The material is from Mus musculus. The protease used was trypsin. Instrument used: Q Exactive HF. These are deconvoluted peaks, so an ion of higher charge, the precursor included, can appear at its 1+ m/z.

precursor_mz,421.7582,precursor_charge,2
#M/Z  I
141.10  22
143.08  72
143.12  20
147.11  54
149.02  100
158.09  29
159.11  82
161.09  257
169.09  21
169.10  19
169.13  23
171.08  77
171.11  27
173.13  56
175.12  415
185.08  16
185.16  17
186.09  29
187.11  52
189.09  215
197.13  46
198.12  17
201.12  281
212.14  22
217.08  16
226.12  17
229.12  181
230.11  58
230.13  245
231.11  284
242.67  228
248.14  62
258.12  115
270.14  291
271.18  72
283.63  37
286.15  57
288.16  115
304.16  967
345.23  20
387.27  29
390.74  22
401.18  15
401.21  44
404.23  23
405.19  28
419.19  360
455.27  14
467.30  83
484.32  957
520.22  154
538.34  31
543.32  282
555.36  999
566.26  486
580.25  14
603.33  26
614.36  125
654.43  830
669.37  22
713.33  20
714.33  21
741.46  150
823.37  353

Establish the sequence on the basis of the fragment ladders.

In neutral form, the 2+ precursor at m/z 421.7582 has a mass of 841.502 Da.

We read the y series from the C-terminus, starting from water plus a proton (19.018):
y1 175.12: +156.10 = R
y3 387.27: +212.15 = a gap consistent with L/I + V
y4 484.32: +97.05 = P
y5 555.36: +71.04 = A
y6 654.43: +99.07 = V
y7 741.46: +87.03 = S
MH+ - last y ion: 101.05 = T

The b series goes from the N-terminus, and its starting value is a proton (1.007):
b2 189.09: +188.08 = a gap consistent with S + T
b3 288.16: +99.07 = V

Result: TSVAP[212.15 Da]R, incomplete where a mass is shown.

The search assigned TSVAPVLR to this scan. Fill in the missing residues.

212.15: VL, 212.152 by calculation
The peptide's calculated mass is 841.502 Da.

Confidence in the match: high, 99%
Assignments: {"555.36": "y5", "484.32": "y4", "654.43": "y6", "175.12": "y1", "270.14": "b3-18", "161.09": "a2", "242.67": "y4(2+)", "189.09": "b2", "741.46": "y7", "288.16": "b3", "467.30": "y4-17", "159.11": "int. SV-28", "171.08": "b2-18", "271.18": "y2-17", "187.11": "int. SV", "197.13": "int. PV", "538.34": "y5-17", "387.27": "y3", "158.09": "y1-17", "171.11": "int. VA", "169.13": "int. PV-28", "141.10": "int. AP-28", "143.12": "int. VA-28", "169.10": "int. AP"}